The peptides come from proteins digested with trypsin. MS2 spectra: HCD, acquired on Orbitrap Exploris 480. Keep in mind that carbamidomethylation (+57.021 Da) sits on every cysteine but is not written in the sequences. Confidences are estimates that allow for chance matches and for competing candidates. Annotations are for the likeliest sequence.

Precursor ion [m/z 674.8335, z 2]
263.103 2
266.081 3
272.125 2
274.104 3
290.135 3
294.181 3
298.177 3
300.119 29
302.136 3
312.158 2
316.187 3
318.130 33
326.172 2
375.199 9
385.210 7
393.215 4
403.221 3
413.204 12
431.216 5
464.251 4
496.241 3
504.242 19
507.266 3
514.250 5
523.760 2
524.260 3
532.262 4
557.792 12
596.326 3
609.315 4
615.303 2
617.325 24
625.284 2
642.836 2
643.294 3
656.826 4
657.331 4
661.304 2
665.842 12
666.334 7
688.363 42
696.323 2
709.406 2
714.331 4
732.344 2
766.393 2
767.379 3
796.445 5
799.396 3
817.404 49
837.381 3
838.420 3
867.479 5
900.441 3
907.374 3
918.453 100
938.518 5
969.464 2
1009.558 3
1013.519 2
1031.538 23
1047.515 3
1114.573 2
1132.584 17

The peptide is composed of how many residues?
The peptide has 12 residues.

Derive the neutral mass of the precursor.
The expression (m/z − 1.00728) × 2 evaluates to 1347.652 Da.

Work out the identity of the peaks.
a3 = 290.135; internal TLT-H2O = 298.177; b3-H2O = 300.119; internal TEA = 302.136; internal TLT = 316.187; b3 = 318.130; y3 = 375.199; a4 = 403.221; b4-H2O = 413.204; b4 = 431.216; y4 = 504.242; y9-H2O 2+ = 507.266; b5-H2O = 514.250; b5 = 532.262; y10-H2O 2+ = 557.792; y11-H2O 2+ = 615.303; y5 = 617.325; b6-H2O = 643.294; b6 = 661.304; y6 = 688.363; b7-H2O = 714.331; b7 = 732.344; y7-H2O = 799.396; y7 = 817.404; y8-H2O = 900.441; y8 = 918.453; y9-H2O = 1013.519; y9 = 1031.538; y10-H2O = 1114.573; y10 = 1132.584

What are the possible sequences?
TDTLTEAIEEAR (prob. 0.99)

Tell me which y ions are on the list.
y3, y4, y5, y6, y7, y8, y9 and y10.

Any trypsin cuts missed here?
The peptide contains none.